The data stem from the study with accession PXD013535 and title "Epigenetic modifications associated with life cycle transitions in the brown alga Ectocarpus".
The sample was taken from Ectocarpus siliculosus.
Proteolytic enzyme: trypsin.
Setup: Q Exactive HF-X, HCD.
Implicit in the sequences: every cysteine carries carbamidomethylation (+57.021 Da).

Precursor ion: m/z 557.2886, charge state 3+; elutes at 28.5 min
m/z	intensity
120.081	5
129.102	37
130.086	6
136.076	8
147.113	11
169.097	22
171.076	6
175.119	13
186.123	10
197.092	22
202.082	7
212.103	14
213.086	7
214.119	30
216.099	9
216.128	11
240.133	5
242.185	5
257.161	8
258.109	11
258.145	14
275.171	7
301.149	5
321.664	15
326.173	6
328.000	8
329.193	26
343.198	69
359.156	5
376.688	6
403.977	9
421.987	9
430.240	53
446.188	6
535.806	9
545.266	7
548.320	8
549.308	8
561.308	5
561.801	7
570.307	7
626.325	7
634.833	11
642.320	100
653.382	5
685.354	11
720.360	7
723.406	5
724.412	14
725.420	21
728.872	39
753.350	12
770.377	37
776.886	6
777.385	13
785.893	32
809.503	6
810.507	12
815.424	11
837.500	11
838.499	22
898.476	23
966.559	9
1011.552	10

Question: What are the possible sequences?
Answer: VNSTEQLKQPDTPGR (99%)

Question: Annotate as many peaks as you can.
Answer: y(1) at 175.119; y(3) at 329.193; y(4) at 430.240; y(5) at 545.266; y(6) at 642.320; y(6)++ at 321.664; y(7) at 770.377; y(8) at 898.476; y(9) at 1011.552; y(10)++ at 570.307; y(11)++ at 634.833; y(12)++ at 685.354; y(13)++ at 728.872; y(14)++ at 785.893; b(2) at 214.119; b(3) at 301.149; y(7)-NH3 at 753.350; y(7)-H2O++ at 376.688; y(10)-H2O++ at 561.308; y(10)-NH3++ at 561.801; y(11)-NH3++ at 626.325; y(13)-NH3++ at 720.360; y(14)-H2O++ at 776.886; y(14)-NH3++ at 777.385; b(2)-NH3 at 197.092; a(2) at 186.123; int. NS at 202.082; int. PD at 213.086; int. LK at 242.185; int. KQ at 257.161; int. EQ at 258.109; int. TEQ at 359.156; int. STEQ at 446.188